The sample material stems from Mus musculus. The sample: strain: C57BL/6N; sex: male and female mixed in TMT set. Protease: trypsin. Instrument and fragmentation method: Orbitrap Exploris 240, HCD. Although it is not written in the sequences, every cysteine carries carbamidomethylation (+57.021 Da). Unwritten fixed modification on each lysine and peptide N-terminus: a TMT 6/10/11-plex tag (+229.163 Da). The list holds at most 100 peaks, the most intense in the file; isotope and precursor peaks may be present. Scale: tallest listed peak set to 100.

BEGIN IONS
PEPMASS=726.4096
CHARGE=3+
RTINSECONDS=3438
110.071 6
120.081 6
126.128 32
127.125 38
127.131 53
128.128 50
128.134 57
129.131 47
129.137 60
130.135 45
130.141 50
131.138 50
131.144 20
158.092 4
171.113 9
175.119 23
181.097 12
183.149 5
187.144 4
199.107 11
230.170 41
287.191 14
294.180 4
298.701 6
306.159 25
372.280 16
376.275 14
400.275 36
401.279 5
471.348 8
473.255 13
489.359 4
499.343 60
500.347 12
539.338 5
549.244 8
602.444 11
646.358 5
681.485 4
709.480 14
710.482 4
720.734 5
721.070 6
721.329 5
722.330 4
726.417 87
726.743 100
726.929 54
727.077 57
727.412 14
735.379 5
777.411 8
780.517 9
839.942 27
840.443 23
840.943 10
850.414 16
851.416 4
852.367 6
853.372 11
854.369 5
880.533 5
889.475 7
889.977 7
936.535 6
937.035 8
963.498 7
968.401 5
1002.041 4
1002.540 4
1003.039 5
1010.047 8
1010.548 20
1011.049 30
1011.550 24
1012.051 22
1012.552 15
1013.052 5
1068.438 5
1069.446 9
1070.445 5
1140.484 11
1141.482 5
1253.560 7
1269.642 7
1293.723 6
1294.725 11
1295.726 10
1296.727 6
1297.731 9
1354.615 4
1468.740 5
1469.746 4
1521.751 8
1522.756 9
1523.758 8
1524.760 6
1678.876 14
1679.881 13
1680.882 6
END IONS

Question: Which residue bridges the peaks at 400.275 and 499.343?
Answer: The gap is 99.068, which matches valine (V), residue mass 99.068.

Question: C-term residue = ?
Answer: Arginine, written R.

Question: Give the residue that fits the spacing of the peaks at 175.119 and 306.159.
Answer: For a gap of 131.040, the match is methionine (M), with residue mass 131.040.

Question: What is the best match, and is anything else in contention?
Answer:
- GIVPLAQSFKENEMR | confident, 99%

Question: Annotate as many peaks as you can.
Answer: 120.081 immonium F, 126.128 tag reporter, 127.125 tag reporter, 127.131 tag reporter, 128.128 tag reporter, 128.134 tag reporter, 129.131 tag reporter, 129.137 tag reporter, 130.135 tag reporter, 130.141 tag reporter, 131.138 tag reporter, 131.144 tag reporter, 158.092 y1-17, 175.119 y1, 230.170 intact tag, 287.191 b1, 306.159 y2, 372.280 a2, 400.275 b2, 401.279 b2 iso1, 471.348 a3, 499.343 b3, 500.347 b3 iso1, 549.244 y4, 681.485 a5, 709.480 b5, 710.482 b5 iso1, 720.734 p-17^3, 721.070 p-17^3 iso1, 780.517 b6, 839.942 y12^2, 840.443 y12^2 iso1, 840.943 y12^2 iso2, 889.475 y13^2, 889.977 y13^2 iso1, 936.535 b13^2, 937.035 b13^2 iso1, 1269.642 y8, 1468.740 y10, 1469.746 y10 iso1, 1678.876 y12, 1679.881 y12 iso1, 1680.882 y12 iso2

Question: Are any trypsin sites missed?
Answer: Cleavage did not occur after K10; the total is 1.